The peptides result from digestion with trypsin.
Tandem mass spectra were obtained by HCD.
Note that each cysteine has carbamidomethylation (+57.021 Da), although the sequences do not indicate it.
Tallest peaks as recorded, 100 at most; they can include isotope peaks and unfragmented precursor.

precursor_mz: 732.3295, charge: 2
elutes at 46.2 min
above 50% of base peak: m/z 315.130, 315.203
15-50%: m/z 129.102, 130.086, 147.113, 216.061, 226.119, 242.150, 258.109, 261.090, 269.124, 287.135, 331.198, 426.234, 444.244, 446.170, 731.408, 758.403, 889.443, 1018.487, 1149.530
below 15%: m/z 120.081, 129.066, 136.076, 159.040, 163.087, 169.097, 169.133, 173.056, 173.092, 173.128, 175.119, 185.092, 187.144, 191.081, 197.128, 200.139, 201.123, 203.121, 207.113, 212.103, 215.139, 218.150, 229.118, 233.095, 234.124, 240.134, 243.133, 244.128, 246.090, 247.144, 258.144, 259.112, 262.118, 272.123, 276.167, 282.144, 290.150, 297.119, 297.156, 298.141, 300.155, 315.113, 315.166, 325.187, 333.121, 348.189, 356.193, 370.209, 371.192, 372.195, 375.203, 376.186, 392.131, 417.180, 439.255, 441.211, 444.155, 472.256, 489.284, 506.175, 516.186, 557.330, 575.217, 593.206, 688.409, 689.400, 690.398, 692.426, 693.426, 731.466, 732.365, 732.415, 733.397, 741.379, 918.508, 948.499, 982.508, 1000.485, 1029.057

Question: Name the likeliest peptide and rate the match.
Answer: {"[Carbamyl]-DGVMEMNSIEPAK": "very strong"}

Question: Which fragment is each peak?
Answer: y(1) (147.113) | y(2) (218.150) | y(3) (315.203) | y(4) (444.244) | y(5) (557.330) | y(7) (758.403) | y(8) (889.443) | y(9) (1018.487) | y(10) (1149.530) | b(1) (159.040) | b(2) (216.061) | b(3) (315.130) | b(4) (446.170) | b(5) (575.217) | y(1)-H2O (129.102) | y(1)-NH3 (130.086) | y(2)-H2O (200.139) | y(2)-NH3 (201.123) | y(4)-H2O (426.234) | y(7)-NH3 (741.379) | y(7)-NH3++ (371.192) | y(9)-H2O (1000.485) | b(3)-H2O (297.119) | a(3) (287.135) | internal PA (169.097) | internal IE-CO (215.139) | internal ME-CO (233.095) | internal IE (243.133) | internal MN (246.090) | internal ME (261.090) | internal NSI-H2O (297.156) | internal EPA (298.141) | internal MNS-H2O (315.113) | internal NSI (315.166) | internal MNS (333.121) | internal MEM (392.131) | internal GVME (417.180) | internal MEMN (506.175)